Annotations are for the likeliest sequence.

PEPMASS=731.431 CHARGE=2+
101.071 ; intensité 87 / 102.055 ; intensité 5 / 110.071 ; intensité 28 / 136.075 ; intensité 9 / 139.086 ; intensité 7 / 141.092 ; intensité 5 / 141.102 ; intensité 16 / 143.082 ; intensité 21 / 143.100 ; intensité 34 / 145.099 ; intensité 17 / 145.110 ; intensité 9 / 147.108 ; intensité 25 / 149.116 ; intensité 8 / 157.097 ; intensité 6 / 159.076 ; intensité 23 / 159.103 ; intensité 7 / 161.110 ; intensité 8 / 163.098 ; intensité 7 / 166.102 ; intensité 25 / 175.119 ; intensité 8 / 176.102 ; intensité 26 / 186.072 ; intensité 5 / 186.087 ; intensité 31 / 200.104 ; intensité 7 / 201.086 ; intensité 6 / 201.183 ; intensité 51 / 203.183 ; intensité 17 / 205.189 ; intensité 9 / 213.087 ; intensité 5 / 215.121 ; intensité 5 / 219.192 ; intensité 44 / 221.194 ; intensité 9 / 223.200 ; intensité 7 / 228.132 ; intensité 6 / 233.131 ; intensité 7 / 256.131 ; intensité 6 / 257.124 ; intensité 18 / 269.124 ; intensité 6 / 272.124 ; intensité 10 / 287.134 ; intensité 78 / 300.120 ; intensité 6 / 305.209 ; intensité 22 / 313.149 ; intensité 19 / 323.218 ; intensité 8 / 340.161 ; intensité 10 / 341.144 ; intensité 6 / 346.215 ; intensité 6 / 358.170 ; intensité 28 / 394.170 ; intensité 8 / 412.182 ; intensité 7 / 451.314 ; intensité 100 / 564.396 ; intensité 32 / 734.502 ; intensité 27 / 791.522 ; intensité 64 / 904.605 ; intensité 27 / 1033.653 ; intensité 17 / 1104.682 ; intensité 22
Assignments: y1 +K(+304.21) (451.314) | y2 +L (564.396) | y4 +GL (734.502) | y5 +G (791.522) | y6 +L (904.605) | y7 +E (1033.653) | y8 +A (1104.682) | b2 +TG (159.076) | b3 +Q (287.134) | b4 +A (358.170) | b3-H2O (269.124) | b4-H2O (340.161) | b4-NH3 (341.144) | b5-NH3 (412.182) | internal AA (143.082) | internal GQ (186.087) | internal AE (201.086) | internal LGG (228.132) | internal GQA (257.124) | internal AAE (272.124) | Imm-Q (101.071) | Imm-E (102.055) | cleaved tag (305.209)
Candidate sequences:
1. TGQAAELGGLLK(+304.21) (prob. 99%)
PTMs: an iTRAQ 8-plex tag on K12; Elemental formula: C57[13C]7H112N17[15N]O20; Backbone bonds with an ion: 9 of 11; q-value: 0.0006; Observed mass: 1460.847 Da; Residues whose order the peaks leave open: T1-G2, G9-L10

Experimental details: Proteins were cut into peptides with trypsin. Recorded on Q Exactive.